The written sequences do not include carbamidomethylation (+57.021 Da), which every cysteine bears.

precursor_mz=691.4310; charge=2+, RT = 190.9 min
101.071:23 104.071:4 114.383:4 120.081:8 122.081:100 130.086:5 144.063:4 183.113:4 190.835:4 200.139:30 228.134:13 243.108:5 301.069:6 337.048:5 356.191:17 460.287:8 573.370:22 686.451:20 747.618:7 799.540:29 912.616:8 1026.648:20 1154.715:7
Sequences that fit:
#1 NLQNLLILTAIR 0.99
Modified residues: none
Calculated mass: 1380.8453 Da
Precursor mass error: +1.6 ppm
Backbone bonds with an ion: 7 of 11
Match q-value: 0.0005
Stretches of unproven order: N1-L2, T9-R12
Assigned peaks:
- a(2), 200.14
- y(7), 799.54
- imm(Q), 101.07
- y(5), 573.37
- y(6), 686.45
- y(9), 1026.65
- b(3), 356.19
- b(2), 228.13
- y(8), 912.62
- y(4), 460.29
- y(10), 1154.72
- int. QN, 243.11

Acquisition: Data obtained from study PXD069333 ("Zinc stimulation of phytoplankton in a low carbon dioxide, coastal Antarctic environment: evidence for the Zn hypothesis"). Sample details: organism: marine phytoplankton community (marine metagenome); material: seawater particulate biomass on GFF filter; setting: coastal Antarctic surface ocean, shipboard incubation; treatment: iron + zinc. enzyme=trypsin. Instrument used: Orbitrap Fusion.